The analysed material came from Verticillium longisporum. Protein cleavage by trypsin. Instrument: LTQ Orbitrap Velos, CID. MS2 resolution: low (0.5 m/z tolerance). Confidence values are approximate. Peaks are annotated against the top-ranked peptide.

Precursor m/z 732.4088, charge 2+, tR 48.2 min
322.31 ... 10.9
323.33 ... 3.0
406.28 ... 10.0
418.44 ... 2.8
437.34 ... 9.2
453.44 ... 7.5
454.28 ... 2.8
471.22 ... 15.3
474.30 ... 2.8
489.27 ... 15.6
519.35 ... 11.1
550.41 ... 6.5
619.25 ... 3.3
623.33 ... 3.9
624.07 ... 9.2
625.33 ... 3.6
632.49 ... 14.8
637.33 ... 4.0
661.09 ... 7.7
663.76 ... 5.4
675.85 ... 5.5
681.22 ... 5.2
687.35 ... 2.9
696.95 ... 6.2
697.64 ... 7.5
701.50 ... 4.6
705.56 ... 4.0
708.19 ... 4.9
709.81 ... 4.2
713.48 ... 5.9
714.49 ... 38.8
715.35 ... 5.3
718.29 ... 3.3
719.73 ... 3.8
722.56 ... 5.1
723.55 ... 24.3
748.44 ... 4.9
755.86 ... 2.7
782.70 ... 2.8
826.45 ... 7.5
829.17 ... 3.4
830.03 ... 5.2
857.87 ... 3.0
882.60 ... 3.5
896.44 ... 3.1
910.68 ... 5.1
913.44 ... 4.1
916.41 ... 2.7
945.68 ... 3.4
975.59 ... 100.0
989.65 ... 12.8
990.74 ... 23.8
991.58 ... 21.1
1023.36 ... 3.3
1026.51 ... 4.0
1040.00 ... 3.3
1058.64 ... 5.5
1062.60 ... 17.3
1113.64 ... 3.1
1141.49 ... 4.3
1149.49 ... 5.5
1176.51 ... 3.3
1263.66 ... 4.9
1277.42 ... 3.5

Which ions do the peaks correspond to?
406.28 is y4 | 471.22 is b5-18 | 489.27 is b5 | 519.35 is y5 | 632.49 is y6 or y12(2+) | 675.85 is y13(2+) | 713.48 is y7-18 | 714.49 is y7-17 | 723.55 is p-18(2+) | 945.68 is b9 | 975.59 is y9 | 1058.64 is b10 | 1062.60 is y10 | 1263.66 is y12

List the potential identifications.
#1 LSNSSPFVLLSTAK (0.99)